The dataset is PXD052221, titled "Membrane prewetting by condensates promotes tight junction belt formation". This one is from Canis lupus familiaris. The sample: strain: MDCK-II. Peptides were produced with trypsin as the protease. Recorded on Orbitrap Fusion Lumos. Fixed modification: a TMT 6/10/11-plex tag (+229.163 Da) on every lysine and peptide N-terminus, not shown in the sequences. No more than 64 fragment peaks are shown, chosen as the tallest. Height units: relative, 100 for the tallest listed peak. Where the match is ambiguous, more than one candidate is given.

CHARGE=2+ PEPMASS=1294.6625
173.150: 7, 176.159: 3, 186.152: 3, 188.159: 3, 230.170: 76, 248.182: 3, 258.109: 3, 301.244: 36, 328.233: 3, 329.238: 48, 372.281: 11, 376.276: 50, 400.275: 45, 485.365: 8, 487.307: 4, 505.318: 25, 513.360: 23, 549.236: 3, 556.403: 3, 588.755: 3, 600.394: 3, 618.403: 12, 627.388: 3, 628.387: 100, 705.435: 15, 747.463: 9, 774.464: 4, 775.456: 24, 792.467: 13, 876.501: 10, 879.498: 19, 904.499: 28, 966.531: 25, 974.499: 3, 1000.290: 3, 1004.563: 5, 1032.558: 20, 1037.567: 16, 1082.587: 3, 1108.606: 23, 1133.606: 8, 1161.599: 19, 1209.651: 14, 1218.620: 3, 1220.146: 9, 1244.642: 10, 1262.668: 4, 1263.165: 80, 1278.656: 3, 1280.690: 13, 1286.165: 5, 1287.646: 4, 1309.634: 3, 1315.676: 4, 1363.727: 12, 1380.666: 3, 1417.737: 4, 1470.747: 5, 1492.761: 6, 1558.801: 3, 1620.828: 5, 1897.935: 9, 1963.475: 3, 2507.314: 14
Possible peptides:
1. RLEFEQEM[Oxidation]ATAASSSSLEK (secure)
PTMs: oxidation on M8
Formula: C104[13C]8H184N26[15N]2O39S
Calculated mass: 2587.3205 Da
Share of listed intensity explained: 43%
Bond coverage: 13 of 18
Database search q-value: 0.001
Protein match: Actin (Q38QA2)
Position in protein: 1-19
Taxon: Canis lupus
Precursor neutral mass: 2587.310 Da
Interpreted peaks: 230.170 [intact tag]; 258.109 [internal EQ]; 376.276 [y(1)]; 487.307 [y(2)-H2O]; 505.318 [y(2)]; 600.394 [y(3)-H2O]; 618.403 [y(3)]; 705.435 [y(4)]; 792.467 [y(5)]; 879.498 [y(6)]; 966.531 [y(7)]; 1032.558 [b(6)]; 1037.567 [y(8)]; 1108.606 [y(9)]; 1161.599 [b(7)]; 1209.651 [y(10)]; 1244.642 [b(8)-CH4SO]; 1262.668 [y(11)-H2O]; 1280.690 [y(11)]; 1286.165 [p-NH3²⁺]; 1315.676 [b(9)-CH4SO]; 1363.727 [y(12)-CH4SO]; 1492.761 [y(13)-CH4SO]; 1558.801 [b(12)-CH4SO]; 1620.828 [y(14)-CH4SO]